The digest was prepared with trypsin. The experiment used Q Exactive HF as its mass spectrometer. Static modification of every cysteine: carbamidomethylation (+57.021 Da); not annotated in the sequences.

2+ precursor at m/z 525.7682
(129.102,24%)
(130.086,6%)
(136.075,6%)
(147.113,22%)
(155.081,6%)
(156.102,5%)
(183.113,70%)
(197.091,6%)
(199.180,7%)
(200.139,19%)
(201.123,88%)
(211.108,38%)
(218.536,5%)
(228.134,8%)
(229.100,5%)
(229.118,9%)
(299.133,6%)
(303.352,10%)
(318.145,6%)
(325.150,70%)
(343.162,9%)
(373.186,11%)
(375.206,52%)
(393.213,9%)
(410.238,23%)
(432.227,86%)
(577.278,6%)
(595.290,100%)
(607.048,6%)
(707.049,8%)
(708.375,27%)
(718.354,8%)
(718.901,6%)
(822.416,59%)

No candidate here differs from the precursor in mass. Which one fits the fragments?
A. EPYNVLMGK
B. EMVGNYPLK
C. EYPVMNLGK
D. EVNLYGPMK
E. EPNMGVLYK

D
Looking at matched b and y ions, we get 1 for A, 1 for B, 1 for C, 8 for D and 1 for E.

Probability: 0.99
Peak annotations: 129.102: y(1)-H2O, 130.086: y(1)-NH3, 136.075: immonium Y, 147.113: y(1), 155.081: int. GP, 200.139: int. NL-CO, 201.123: a(2), 211.108: b(2)-H2O, 228.134: int. NL, 229.100: int. PM, 229.118: b(2), 318.145: int. YGP, 325.150: b(3)-H2O, 343.162: b(3), 375.206: y(3), 432.227: y(4), 595.290: y(5), 708.375: y(6), 822.416: y(7)